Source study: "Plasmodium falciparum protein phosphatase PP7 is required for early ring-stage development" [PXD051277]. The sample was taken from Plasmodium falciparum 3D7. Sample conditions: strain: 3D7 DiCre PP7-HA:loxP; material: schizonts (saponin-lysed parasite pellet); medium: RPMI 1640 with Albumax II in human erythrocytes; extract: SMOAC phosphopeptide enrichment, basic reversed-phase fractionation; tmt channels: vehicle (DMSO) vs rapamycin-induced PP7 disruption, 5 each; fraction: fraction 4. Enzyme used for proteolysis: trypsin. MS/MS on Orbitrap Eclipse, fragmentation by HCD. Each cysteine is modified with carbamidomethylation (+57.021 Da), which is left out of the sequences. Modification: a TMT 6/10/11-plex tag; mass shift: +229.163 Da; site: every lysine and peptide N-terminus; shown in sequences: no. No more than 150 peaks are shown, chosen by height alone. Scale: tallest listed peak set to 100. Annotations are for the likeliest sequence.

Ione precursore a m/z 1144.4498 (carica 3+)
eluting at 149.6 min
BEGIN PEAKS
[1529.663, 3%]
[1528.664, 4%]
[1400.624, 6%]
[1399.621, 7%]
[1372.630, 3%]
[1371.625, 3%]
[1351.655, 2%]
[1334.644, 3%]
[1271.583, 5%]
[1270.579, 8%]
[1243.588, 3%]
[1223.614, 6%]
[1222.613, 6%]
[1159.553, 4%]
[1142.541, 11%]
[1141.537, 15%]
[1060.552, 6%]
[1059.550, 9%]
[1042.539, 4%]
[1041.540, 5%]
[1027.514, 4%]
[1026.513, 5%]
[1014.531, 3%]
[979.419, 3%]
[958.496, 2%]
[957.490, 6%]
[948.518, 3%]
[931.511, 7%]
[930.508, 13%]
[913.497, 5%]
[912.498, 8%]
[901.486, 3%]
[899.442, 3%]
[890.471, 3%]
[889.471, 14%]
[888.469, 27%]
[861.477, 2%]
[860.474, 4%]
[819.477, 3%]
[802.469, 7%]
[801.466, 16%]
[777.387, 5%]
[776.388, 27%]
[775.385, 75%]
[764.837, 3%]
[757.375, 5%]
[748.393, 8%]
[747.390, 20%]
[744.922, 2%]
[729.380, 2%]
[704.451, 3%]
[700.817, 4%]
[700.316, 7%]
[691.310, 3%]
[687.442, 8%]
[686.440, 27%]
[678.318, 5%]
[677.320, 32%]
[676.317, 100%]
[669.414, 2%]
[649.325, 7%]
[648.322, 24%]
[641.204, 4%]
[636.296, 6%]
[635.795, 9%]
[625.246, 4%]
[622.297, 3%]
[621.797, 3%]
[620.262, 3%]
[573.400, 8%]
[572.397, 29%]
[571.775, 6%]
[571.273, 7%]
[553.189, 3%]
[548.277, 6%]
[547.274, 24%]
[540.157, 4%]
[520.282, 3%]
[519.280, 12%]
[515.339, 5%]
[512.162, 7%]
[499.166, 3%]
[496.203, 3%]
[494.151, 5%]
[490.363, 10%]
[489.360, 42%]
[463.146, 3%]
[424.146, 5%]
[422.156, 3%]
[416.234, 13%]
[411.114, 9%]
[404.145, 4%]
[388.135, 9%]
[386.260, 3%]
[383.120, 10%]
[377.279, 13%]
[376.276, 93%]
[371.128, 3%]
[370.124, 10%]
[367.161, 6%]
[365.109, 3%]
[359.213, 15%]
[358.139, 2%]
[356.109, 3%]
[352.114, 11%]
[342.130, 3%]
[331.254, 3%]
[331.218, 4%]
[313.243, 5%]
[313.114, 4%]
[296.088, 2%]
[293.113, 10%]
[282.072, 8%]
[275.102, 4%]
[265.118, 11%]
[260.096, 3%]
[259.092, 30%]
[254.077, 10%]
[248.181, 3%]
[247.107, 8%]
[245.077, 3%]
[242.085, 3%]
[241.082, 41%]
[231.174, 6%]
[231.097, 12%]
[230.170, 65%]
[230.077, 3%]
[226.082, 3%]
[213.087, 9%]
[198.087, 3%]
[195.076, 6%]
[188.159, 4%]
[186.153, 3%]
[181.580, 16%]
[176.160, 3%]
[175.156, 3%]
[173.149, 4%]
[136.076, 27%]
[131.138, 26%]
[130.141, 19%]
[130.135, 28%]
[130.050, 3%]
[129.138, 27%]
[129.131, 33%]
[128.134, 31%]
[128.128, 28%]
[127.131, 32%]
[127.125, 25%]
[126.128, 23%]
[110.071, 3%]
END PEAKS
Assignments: 376.276 y1+ +K, 489.360 y2+ +L, 899.442 y5+ +DNT(ph), 359.213 b1+ +E, 416.234 b2+ +G, 547.274 b3+ +M, 676.317 b4+ +E, 775.385 b5+ +V, 888.469 b6+ +L, 572.397 y3-H3PO4+, 686.440 y4-H3PO4+, 801.466 y5-H3PO4+, 930.508 y6-H3PO4+, 1059.550 y7-H3PO4+, 1222.613 y8-H3PO4+, 1351.655 y9-H3PO4+, 757.375 b5-H2O+, 957.490 b7-H3PO4+, 331.218 a1+, 519.280 a3+, 648.322 a4+, 747.390 a5+, 860.474 a6+, 230.077 int DN, 231.097 int EE-CO, 241.082 int EE-H2O, 245.077 int DE, 259.092 int EE, 265.118 int EY-CO, 275.102 int EY-H2O, 293.113 int EY, 370.124 int EEE-H2O, 388.135 int EEE, 404.145 int EEY-H2O, 422.156 int EEY, 136.076 Y immonium, 230.170 cleaved tag, 126.128 tag reporter, 127.125 tag reporter, 127.131 tag reporter, 128.128 tag reporter, 128.134 tag reporter, 129.131 tag reporter, 129.138 tag reporter, 130.135 tag reporter, 130.141 tag reporter, 131.138 tag reporter, 231.174 cleaved tag 13C, 242.085 int EE-H2O 13C, 260.096 int EE 13C, 371.128 int EEE-H2O 13C, 377.279 y1+ 13C, 490.363 y2+ 13C, 520.282 a3+ 13C, 548.277 b3+ 13C, 573.400 y3-H3PO4+ 13C, 649.325 a4+ 13C, 677.320 b4+ 13C, 678.318 b4+ 13C2, 687.442 y4-H3PO4+ 13C, 748.393 a5+ 13C, 776.388 b5+ 13C, 777.387 b5+ 13C2, 802.469 y5-H3PO4+ 13C, 861.477 a6+ 13C, 889.471 b6+ 13C, 890.471 b6+ 13C2, 931.511 y6-H3PO4+ 13C, 958.496 b7-H3PO4+ 13C, 1060.552 y7-H3PO4+ 13C, 1223.614 y8-H3PO4+ 13C
First choice: EGMEVLS(ph)S(ph)DEEEEEEYEEDNT(ph)LK, 98%
PTMs: phosphorylation on S7, phosphorylation on S8 and phosphorylation on T21; Precursor mass error: +0.3 ppm; Source protein: Acidic leucine-rich nuclear phosphoprotein 32-related protein (PF14_0257, Q8ILI6); Position in protein: 168-190; Taxon: Plasmodium falciparum; Order taken from the database: S7-E18, D19-T21